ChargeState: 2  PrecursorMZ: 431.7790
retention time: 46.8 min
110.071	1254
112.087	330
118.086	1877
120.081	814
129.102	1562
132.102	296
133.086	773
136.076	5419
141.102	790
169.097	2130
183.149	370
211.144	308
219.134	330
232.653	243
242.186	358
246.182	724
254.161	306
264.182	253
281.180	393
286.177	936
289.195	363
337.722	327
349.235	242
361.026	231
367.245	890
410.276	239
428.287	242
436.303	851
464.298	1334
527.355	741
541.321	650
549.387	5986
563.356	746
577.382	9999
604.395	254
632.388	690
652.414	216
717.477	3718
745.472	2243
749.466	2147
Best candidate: LPRPLPAV
P(correct): 99%
Mods: none
Elemental formula: C41H71N11O9
Calculated monoisotopic mass: 861.5436 Da
Mass error: -0.2 ppm
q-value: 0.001
Neutral mass: 861.543 Da
Order not fixed by the main ion series: none
Matched peaks: 112.09 -> imm(R-17), 118.09 -> y1, 141.10 -> internal PA-28, 169.10 -> internal PA, 183.15 -> a2, 211.14 -> b2, 232.65 -> b4^2, 254.16 -> internal PR, 286.18 -> y3, 289.20 -> b5^2, 337.72 -> b6^2, 349.24 -> b3-18, 367.25 -> b3, 436.30 -> a4, 464.30 -> b4, 549.39 -> a5, 577.38 -> b5, 632.39 -> internal PRPLPA, 652.41 -> y6, 717.48 -> a7, 745.47 -> b7, 749.47 -> y7

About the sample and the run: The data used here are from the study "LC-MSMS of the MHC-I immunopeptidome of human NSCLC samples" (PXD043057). Species sampled: Homo sapiens. The sample: material: lung tumor tissue; clinical group: non-small cell lung carcinoma; extract: MHC class I immunoprecipitation (W6/32), eluted peptides. Protease treatment was omitted before the peptides were measured. Which instrument? orbitrap.